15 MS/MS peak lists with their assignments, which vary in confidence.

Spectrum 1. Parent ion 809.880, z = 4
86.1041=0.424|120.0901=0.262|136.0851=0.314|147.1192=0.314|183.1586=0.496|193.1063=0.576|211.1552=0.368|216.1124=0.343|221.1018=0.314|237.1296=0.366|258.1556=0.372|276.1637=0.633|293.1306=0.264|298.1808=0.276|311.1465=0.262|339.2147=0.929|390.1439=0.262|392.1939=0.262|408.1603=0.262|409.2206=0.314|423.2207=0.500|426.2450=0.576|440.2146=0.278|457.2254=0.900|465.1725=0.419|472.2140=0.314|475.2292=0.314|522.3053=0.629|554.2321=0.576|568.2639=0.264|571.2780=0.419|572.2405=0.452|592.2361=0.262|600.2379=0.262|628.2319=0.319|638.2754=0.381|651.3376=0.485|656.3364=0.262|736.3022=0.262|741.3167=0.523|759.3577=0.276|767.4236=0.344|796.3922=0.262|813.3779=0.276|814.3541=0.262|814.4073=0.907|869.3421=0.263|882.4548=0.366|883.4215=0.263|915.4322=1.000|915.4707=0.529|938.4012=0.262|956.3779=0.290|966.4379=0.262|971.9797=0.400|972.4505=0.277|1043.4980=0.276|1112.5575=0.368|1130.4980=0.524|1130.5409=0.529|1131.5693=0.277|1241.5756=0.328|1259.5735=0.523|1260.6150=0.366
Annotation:
y(3)+ +FEK	423.2207
y(5)+ +EV	651.3376
y(6)+ +Y	814.4073
y(7)+ +T	915.4322
y(8)+ +Q	1043.4980
y(9)+ +S	1130.5409
y(10)+ +E	1259.5735
b(5)+	628.2319
b(6)+ +L	741.3167
y(6)-H2O+	796.3922
y(10)-H2O+	1241.5756
b(8)-H2O+	938.4012
Candidate: GYEDYLQSPLQPLMDNLESQTYEVFEK
Posterior probability: 0.90
Competing matches: none
Modified residues: none | Observed mass: 3235.491 Da

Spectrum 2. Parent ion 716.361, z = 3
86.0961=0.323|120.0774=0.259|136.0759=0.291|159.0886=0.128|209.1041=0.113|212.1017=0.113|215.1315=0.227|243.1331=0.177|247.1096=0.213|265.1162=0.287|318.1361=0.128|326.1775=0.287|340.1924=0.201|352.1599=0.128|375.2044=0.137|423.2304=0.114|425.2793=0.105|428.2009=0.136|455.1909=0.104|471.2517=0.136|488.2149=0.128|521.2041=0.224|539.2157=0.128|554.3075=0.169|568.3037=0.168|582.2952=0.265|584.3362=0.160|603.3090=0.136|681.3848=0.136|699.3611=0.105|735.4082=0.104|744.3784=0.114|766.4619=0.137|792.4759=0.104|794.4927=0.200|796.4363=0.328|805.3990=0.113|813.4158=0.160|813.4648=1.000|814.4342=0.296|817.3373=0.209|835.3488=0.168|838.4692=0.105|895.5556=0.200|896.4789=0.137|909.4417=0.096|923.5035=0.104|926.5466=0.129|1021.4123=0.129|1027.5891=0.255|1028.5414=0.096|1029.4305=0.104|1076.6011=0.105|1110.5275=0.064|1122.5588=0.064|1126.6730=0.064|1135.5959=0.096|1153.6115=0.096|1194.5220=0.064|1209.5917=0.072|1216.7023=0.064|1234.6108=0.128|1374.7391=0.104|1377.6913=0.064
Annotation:
y(3)+ +NNK	375.2044
y(5)+ +DL	603.3090
y(7)+ +PI	813.4648
y(8)+ +L	926.5466
y(9)+ +T	1027.5891
y(10)+ +V	1126.6730
b(6)+	835.3488
b(7)+ +W	1021.4123
y(4)-NH3+	471.2517
y(6)-NH3+	699.3611
y(7)-NH3+	796.4363
b(4)-H2O+	539.2157
b(6)-H2O+	817.3373
a(2)+	265.1162
int. PID	326.1775
int. TLPI	425.2793
imm(L/I)	86.0961
imm(Y)	136.0759
Candidate: EYYTFMWVTLPIDLNNK
Posterior probability: 0.90
Competing matches: none
Modified residues: none | Observed mass: 2146.061 Da

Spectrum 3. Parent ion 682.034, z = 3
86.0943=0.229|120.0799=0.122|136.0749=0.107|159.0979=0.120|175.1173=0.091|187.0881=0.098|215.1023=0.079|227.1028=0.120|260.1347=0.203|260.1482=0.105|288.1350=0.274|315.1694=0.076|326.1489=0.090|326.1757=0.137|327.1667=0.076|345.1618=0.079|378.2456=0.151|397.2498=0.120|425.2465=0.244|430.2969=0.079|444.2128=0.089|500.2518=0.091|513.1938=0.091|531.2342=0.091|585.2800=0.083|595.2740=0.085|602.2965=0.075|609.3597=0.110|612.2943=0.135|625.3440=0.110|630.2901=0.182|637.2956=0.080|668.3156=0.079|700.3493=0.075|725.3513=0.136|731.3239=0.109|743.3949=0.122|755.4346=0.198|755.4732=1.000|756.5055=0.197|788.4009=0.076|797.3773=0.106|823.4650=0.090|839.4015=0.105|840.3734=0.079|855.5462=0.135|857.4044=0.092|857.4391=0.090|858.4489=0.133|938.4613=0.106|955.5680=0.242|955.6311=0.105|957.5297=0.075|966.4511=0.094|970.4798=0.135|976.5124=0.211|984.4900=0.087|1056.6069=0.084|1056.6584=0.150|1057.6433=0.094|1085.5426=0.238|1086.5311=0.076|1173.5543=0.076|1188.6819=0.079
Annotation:
y(4)+	430.2969
y(7)+ +PEV	755.4732
y(9)+ +TV	955.5680
b(2)+ +TW	288.1350
b(3)+ +G	345.1618
b(6)+ +ADV	630.2901
b(8)+ +IN	857.4044
b(7)-H2O+	725.3513
b(8)-H2O+	839.4015
b(8)-NH3+	840.3734
a(2)+	260.1347
a(6)+	602.2965
int. PEVVLA	609.3597
imm(L/I)	86.0943
Candidate: TWGADVINMTTVPEVVLAK
Posterior probability: 0.90
Competing matches: none
Modified residues: none | Observed mass: 2043.080 Da

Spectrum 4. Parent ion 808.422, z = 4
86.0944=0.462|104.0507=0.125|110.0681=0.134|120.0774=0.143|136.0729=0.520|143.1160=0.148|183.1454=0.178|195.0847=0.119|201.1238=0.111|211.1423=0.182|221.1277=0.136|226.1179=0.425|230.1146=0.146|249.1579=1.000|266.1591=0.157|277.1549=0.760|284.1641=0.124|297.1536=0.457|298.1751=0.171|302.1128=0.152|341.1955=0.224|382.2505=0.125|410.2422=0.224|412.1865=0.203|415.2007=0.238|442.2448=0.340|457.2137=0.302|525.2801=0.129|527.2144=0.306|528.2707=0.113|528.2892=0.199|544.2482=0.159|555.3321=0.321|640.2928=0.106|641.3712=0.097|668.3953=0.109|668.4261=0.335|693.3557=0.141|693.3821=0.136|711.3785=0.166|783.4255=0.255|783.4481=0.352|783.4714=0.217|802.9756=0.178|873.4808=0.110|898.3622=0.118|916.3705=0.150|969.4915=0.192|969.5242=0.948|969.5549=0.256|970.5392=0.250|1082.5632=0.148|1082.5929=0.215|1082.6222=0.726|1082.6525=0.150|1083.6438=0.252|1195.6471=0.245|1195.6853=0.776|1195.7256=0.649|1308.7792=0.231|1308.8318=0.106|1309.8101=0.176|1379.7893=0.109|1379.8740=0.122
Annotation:
y(3)+ +GHK	341.1955
y(4)+ +T	442.2448
y(5)+ +L	555.3321
y(6)+ +I	668.4261
y(7)+ +D	783.4255
y(8)+ +W	969.5242
y(9)+ +I	1082.5929
y(10)+ +I	1195.6853
y(11)+ +I	1308.7792
y(12)+ +A	1379.7893
y(14)++ +PQ	802.9756
b(2)+ +YL	277.1549
b(6)+	711.3785
b(6)-H2O+	693.3557
a(2)+	249.1579
int. VT	201.1238
int. TQ	230.1146
int. PQAI	410.2422
int. DPQA	412.1865
int. IWD	415.2007
int. PLMD	457.2137
int. IIWD	528.2892
imm(L/I)	86.0944
imm(M)	104.0507
imm(Y)	136.0729
Candidate: YLVTFSPLMDTQDDPQAIIIWDILTGHK
Posterior probability: 0.90
Competing matches: none
Modified residues: none | Observed mass: 3229.659 Da

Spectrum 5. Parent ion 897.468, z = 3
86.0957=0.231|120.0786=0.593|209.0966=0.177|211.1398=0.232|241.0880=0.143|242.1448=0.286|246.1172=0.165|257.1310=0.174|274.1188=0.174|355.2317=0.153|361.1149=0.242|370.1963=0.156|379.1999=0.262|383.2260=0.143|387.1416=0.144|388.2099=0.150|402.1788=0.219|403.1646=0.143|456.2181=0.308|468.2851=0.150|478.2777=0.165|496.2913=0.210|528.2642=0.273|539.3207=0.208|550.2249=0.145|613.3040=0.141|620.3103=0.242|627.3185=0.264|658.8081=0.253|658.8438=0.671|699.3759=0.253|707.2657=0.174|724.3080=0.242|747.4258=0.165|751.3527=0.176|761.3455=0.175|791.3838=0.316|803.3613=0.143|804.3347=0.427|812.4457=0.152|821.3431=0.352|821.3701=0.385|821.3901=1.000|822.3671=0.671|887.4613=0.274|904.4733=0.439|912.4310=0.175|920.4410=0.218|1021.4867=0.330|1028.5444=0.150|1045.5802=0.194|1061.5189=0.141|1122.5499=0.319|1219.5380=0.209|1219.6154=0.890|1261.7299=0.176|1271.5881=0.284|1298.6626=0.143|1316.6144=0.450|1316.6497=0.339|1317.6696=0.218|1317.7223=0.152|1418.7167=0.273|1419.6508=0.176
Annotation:
y(5)+	724.3080
y(6)+ +P	821.3701
y(7)+ +V	920.4410
y(8)+ +T	1021.4867
y(9)+ +T	1122.5499
y(11)+ +PP	1316.6144
y(11)++	658.8081
b(4)+	550.2249
b(6)+ +QL	791.3838
b(7)+ +L	904.4733
y(6)-H2O+	803.3613
y(6)-NH3+	804.3347
y(6)-H2O++	402.1788
imm(L/I)	86.0957
imm(F)	120.0786
Candidate: FELC[Carbamidomethyl]QLLPLFLPPTTVPPEC[Carbamidomethyl]YR
Posterior probability: 0.90
Competing matches: none
Modified residues: carbamidomethylation on C4 and carbamidomethylation on C20 | Observed mass: 2689.382 Da

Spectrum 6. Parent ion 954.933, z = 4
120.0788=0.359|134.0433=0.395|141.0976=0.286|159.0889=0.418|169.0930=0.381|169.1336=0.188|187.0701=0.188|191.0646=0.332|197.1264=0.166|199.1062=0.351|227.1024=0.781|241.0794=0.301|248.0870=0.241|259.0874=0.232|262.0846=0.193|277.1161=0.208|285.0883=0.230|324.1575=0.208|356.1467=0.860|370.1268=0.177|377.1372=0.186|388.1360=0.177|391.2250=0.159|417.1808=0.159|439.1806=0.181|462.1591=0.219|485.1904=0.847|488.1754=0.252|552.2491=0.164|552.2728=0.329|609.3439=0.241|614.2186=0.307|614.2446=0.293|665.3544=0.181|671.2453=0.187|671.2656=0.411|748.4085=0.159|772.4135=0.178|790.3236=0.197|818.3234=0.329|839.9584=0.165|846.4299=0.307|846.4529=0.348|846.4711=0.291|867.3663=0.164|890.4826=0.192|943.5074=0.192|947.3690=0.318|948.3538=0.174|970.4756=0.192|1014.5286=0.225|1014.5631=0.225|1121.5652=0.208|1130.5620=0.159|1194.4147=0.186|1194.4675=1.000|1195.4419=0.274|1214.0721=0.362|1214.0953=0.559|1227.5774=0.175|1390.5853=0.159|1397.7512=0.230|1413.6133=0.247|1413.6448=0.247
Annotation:
y(1)+ +D	134.0433
y(2)+ +G	191.0646
y(3)+ +G	248.0870
y(4)+ +E	377.1372
y(13)+	1390.5853
b(6)+	609.3439
b(7)+ +Y	772.4135
b(9)+ +NK	1014.5286
b(15)++	839.9584
b(16)++ +T	890.4826
b(17)++ +C[Carbamidomethyl]	970.4756
b(21)++	1214.0721
imm(F)	120.0788
imm(W)	159.0889
Candidate: APPPVFYNKPPEIDITC[Carbamidomethyl]WDADPVPEEEEGFEGGD
Posterior probability: 0.90
Competing matches: none
Modified residues: carbamidomethylation on C17 | Observed mass: 3815.703 Da

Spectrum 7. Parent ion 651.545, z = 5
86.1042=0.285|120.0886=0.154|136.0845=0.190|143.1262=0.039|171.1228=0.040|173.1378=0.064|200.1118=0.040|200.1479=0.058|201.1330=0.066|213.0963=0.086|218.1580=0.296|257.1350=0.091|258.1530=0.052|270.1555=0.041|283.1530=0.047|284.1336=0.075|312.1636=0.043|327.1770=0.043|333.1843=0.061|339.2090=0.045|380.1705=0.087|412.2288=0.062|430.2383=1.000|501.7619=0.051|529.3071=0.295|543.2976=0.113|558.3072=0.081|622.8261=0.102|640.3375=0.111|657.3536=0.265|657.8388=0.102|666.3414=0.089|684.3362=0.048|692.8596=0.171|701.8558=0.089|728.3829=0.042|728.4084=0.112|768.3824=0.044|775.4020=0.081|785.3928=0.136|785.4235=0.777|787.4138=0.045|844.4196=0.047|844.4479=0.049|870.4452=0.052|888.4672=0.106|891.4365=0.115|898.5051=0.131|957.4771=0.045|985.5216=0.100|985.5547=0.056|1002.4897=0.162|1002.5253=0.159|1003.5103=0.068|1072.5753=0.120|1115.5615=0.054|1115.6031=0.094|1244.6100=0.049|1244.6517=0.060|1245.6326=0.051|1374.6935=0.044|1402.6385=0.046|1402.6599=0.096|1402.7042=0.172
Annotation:
y(3)+ +DAK	333.1843
y(4)+ +P	430.2383
y(5)+ +V	529.3071
y(6)+ +Q	657.3536
y(7)+ +A	728.3829
y(8)+ +G	785.4235
y(9)+ +L	898.5051
y(10)+ +S	985.5216
y(11)+ +S	1072.5753
b(5)+	543.2976
b(6)+ +P	640.3375
b(7)+ +F	787.4138
b(8)+ +T	888.4672
b(9)+ +N	1002.4897
b(9)++	501.7619
b(10)+ +L	1115.6031
b(10)++	558.3072
b(11)+ +E	1244.6100
b(11)++	622.8261
b(12)++ +S	666.3414
b(13)+ +A	1402.7042
b(13)++	701.8558
b(14)++ +F	775.4020
y(4)-H2O+	412.2288
y(8)-NH3+	768.3824
y(17)-NH3++	844.4479
b(6)-NH3++	312.1636
b(8)-H2O+	870.4452
b(13)-H2O++	692.8596
b(16)-H2O++	891.4365
Candidate: ASLDRPFTNLESAFYSIVGLSSLGAQVPDAK
Posterior probability: 0.99
Competing matches: none
Modified residues: none | Observed mass: 3252.689 Da

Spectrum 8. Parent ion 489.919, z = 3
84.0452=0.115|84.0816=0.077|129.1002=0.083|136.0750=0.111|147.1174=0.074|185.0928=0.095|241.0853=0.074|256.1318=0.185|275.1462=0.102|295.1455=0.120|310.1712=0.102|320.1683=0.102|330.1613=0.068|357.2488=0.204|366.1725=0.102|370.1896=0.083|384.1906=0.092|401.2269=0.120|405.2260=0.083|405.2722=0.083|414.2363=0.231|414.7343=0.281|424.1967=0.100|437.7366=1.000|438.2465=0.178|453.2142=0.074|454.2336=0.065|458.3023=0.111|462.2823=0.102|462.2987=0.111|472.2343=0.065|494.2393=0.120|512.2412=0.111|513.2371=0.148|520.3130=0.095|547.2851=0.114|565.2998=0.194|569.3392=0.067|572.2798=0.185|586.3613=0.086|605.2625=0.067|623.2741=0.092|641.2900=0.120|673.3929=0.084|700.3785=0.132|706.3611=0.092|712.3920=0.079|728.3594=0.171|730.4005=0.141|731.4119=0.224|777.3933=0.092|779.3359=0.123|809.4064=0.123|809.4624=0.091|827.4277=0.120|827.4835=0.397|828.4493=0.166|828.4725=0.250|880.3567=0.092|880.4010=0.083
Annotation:
y(3)+ +PLK	357.2488
y(4)+ +T	458.3023
y(5)+ +Q	586.3613
y(6)+ +S	673.3929
y(7)+ +G	730.4005
y(8)++ +P	414.2363
b(5)+	384.1906
b(6)+ +Q	512.2412
b(7)+ +E	641.2900
y(5)-NH3+	569.3392
y(7)-H2O+	712.3920
y(8)-H2O+	809.4624
y(8)-H2O++	405.2260
b(4)-H2O+	295.1455
b(5)-H2O+	366.1725
b(6)-H2O+	494.2393
b(7)-H2O+	623.2741
int. PSA	256.1318
imm(E-H2O)	84.0452
imm(K-NH3)	84.0816
Candidate: AGPSAQEPGSQTPLK
Posterior probability: 0.99
Competing matches: none
Modified residues: none | Observed mass: 1466.735 Da

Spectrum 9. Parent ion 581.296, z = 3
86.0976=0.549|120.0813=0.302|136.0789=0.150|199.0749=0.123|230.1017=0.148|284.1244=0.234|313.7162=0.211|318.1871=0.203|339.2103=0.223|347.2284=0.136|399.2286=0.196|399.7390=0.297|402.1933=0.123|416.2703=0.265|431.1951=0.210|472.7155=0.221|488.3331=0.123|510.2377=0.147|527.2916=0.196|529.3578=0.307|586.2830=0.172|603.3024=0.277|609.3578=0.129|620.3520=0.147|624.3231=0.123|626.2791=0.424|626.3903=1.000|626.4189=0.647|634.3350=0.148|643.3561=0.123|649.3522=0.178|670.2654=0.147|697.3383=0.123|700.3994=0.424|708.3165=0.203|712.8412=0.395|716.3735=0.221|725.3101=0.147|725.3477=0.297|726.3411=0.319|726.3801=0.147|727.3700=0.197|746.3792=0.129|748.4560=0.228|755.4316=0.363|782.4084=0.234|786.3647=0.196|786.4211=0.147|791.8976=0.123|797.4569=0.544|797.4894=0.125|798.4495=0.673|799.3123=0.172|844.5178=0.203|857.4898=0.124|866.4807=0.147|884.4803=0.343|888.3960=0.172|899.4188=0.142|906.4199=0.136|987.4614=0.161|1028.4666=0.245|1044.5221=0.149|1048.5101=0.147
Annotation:
y(5)+	626.3903
y(6)+ +E	755.4316
y(7)+ +E	884.4803
y(8)+ +C[Carbamidomethyl]	1044.5221
y(12)++	712.8412
y(13)++ +F	786.3647
b(3)+ +AVF	318.1871
y(3)-NH3+	399.2286
y(5)-NH3+	609.3578
y(7)-H2O+	866.4807
int. PEG	284.1244
imm(L/I)	86.0976
imm(F)	120.0813
Candidate: AVFPEGPC[Carbamidomethyl]EEPLQLR
Posterior probability: 0.90
Competing matches: none
Modified residues: carbamidomethylation on C8 | Observed mass: 1740.866 Da

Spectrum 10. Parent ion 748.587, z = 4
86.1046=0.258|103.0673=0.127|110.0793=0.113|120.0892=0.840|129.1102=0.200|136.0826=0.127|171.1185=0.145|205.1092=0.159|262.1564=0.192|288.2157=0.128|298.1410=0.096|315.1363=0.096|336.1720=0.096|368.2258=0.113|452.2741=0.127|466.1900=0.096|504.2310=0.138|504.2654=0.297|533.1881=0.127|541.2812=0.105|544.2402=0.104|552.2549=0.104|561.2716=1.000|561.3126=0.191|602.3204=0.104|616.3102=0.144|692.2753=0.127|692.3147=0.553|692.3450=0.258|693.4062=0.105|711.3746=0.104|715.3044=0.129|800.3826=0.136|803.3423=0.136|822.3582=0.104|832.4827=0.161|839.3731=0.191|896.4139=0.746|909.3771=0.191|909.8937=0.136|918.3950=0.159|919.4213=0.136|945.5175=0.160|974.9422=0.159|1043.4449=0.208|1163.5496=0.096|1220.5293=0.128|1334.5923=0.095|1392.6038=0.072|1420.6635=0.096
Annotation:
y(5)+	561.2716
y(6)+ +M	692.3147
y(7)+ +F	839.3731
y(8)+ +G	896.4139
b(20)++	918.3950
b(21)++ +L	974.9422
y(5)-NH3+	544.2402
y(7)-NH3+	822.3582
b(20)-H2O++	909.3771
Candidate: EGSGGGGGMDDIFSHIFGGGLFGFMGNQSR
Posterior probability: 0.60
Competing matches: none
Observed mass: 2990.319 Da

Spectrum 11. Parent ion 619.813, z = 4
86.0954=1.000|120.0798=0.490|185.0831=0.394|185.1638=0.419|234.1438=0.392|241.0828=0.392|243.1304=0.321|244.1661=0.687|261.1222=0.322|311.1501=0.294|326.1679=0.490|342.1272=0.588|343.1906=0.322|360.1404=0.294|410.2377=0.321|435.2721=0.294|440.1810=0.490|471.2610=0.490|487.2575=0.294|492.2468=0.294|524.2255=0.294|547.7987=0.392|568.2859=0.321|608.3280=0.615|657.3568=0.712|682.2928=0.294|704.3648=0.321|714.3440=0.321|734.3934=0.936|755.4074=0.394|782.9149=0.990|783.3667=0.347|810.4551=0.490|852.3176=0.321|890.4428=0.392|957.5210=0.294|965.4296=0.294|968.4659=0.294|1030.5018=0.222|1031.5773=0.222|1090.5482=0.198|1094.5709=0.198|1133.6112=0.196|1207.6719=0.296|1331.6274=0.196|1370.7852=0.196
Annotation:
y(2)+ +SK	234.1438
y(7)+	810.4551
y(8)+ +F	957.5210
y(9)+ +H	1094.5709
y(9)++	547.7987
y(10)+ +I	1207.6719
y(12)++ +PY	734.3934
y(13)++ +P	782.9149
b(3)+ +YFE	440.1810
b(6)+ +ITE	783.3667
b(14)++	890.4428
int. TEE	360.1404
int. PPYI	471.2610
int. PPYIH	608.3280
imm(L/I)	86.0954
imm(F)	120.0798
Candidate: YFEITEEPPYIHFLNTFTSK
Posterior probability: 0.90
Competing matches: none
Modified residues: none | Observed mass: 2475.223 Da

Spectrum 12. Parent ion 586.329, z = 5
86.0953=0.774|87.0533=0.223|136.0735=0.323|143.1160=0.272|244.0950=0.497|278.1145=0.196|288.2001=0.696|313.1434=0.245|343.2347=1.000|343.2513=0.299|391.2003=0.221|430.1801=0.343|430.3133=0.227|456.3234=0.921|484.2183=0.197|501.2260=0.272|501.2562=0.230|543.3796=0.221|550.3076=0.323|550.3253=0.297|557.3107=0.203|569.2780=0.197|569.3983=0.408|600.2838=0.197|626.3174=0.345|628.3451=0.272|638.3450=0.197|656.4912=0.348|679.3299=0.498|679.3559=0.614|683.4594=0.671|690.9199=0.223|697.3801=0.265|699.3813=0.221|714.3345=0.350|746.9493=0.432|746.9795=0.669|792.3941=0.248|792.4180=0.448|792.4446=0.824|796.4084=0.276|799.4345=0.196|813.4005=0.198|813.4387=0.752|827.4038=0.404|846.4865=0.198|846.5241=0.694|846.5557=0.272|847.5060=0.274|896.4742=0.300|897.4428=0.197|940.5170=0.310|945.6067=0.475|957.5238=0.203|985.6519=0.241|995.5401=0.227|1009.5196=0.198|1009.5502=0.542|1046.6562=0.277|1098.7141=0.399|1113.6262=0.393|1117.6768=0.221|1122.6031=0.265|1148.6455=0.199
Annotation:
y(3)+ +PVK	343.2347
y(4)+ +L	456.3234
y(5)+ +L	569.3983
y(6)+ +N	683.4594
y(7)+ +Y	846.5241
y(8)+ +V	945.6067
y(9)+ +T	1046.6562
y(10)+ +A	1117.6768
b(5)+	501.2260
b(9)+	957.5238
b(10)+ +R	1113.6262
b(10)++	557.3107
y(10)-H2O++	550.3253
b(5)-NH3+	484.2183
b(13)-NH3++	697.3801
b(17)-NH3++	897.4428
a(2)+	143.1160
int. YNL	391.2003
imm(L/I)	86.0953
imm(Y)	136.0735
Candidate: AVDQSVLLMRPEAELSAATVYNLLPVK
Posterior probability: 0.90
Competing matches: none
Modified residues: none | Observed mass: 2926.609 Da

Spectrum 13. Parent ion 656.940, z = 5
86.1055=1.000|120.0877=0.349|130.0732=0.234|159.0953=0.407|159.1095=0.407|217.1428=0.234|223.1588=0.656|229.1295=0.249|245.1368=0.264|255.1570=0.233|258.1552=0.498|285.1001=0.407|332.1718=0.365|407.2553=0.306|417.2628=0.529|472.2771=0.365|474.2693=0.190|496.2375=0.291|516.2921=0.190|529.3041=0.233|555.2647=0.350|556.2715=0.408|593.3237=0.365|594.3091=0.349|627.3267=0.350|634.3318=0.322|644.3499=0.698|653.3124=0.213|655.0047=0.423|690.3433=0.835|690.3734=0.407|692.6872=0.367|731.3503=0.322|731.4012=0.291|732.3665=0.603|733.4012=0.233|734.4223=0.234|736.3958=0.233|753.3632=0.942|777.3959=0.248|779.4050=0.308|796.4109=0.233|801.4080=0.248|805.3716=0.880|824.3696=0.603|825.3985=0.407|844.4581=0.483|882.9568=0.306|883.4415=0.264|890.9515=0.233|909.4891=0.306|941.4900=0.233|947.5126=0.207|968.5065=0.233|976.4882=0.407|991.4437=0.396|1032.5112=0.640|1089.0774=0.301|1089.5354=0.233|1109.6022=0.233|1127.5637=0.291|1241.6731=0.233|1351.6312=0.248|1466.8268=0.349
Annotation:
y(7)+	690.3433
y(8)+ +D	805.3716
y(9)+ +W	991.4437
y(9)++	496.2375
b(5)+	593.3237
b(6)+ +C[Carbamidomethyl]	753.3632
b(14)++	801.4080
b(17)++ +YWL	1032.5112
b(18)++ +L	1089.0774
b(22)+++	883.4415
int. PVLHYW	796.4109
Candidate: AVVHWC[Carbamidomethyl]APFSPVLHYWLLLWDGSEAAQK
Posterior probability: 0.90
Competing matches: none
Modified residues: carbamidomethylation on C6 | Observed mass: 3279.664 Da

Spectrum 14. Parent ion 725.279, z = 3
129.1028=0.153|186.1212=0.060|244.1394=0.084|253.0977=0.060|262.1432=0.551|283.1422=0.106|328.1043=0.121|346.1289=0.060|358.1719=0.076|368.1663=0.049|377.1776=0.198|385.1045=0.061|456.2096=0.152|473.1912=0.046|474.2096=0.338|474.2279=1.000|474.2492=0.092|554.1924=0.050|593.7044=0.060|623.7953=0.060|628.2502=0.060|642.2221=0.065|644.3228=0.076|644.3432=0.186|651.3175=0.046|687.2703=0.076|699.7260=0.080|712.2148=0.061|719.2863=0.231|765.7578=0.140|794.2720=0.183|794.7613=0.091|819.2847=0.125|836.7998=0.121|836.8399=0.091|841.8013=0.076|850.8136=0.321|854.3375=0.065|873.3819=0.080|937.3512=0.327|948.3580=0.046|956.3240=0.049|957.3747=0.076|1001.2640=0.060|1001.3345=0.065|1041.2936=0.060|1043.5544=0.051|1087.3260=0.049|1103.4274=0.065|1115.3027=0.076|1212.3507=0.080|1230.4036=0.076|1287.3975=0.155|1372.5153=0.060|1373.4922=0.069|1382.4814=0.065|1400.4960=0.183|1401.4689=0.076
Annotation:
y(2)+ +DK	262.1432
y(4)+ +PD	474.2279
y(6)+ +GI	644.3228
y(8)+ +ND	873.3819
y(10)+ +DD	1103.4274
y(17)++	937.3512
b(4)+	358.1719
b(5)+ +D	473.1912
b(8)+ +AC[Carbamidomethyl]D	819.2847
b(11)++ +HDD	593.7044
b(14)++ +DND	765.7578
b(15)++ +G	794.2720
b(16)++ +I	850.8136
y(1)-H2O+	129.1028
y(4)-H2O+	456.2096
b(3)-H2O+	283.1422
b(12)-H2O++	642.2221
b(13)-NH3++	699.7260
b(16)-H2O++	841.8013
prec-H2O+++	719.2863
Candidate: DGKGDAC[Carbamidomethyl]DHDDDNDGIPDDK
Posterior probability: 0.99
Competing matches: none
Modified residues: carbamidomethylation on C7 | Observed mass: 2172.815 Da

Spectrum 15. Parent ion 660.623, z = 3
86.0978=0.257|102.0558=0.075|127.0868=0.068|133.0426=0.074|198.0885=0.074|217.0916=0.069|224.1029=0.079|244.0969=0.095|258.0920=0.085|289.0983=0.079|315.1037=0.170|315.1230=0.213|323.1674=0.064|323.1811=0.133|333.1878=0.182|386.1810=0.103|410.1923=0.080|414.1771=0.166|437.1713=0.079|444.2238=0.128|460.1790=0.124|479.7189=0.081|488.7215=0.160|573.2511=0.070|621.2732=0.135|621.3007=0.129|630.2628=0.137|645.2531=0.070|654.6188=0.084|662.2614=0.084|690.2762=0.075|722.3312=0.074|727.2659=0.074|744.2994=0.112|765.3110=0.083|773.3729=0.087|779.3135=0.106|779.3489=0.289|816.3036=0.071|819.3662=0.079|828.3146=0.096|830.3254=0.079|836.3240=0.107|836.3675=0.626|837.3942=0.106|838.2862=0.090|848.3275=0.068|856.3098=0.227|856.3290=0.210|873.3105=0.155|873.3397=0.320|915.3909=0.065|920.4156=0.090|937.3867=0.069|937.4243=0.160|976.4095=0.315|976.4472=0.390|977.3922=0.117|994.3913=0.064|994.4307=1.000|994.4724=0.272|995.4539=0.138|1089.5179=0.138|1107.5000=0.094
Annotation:
y(2)+ +WK	333.1878
y(4)+ +C[Carbamidomethyl]Q	621.2732
y(5)+ +T	722.3312
y(6)+ +G	779.3489
y(7)+ +G	836.3675
y(8)+ +T	937.4243
y(9)+ +G	994.4307
b(4)+	414.1771
b(6)+ +SE	630.2628
b(7)+ +N	744.2994
b(8)+ +E	873.3397
y(3)-NH3+	444.2238
y(9)-H2O+	976.4472
y(9)-H2O++	488.7215
y(10)-H2O+	1089.5179
b(7)-NH3+	727.2659
b(8)-NH3+	856.3098
a(2)+	127.0868
prec-H2O+++	654.6188
int. PC[Carbamidomethyl]	258.0920
int. C[Carbamidomethyl]Q	289.0983
imm(L/I)	86.0978
imm(E)	102.0558
imm(C(cam))	133.0426
Candidate: GPC[Carbamidomethyl]VSENEIGTGGTC[Carbamidomethyl]QWK
Posterior probability: 0.99
Competing matches: none
Modified residues: carbamidomethylation on C3 and carbamidomethylation on C15 | Observed mass: 1978.847 Da

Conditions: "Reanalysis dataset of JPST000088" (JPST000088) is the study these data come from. Sampled organism(s): Homo sapiens. Raw data were re-searched with three search engines and a combined score under target-decoy FDR control. Runs are repeated analyses of the same fibroblast line, with no experimental groups. Human dermal fibroblast proteome digested, analysed without prefractionation on a two-meter-long monolithic silica C18 capillary column coupled to a TripleTOF 5600; searched with ProteinPilot, X!Tandem and Comet at 1% FDR. Proteolysis: trypsin. Data acquired on TripleTOF 5600.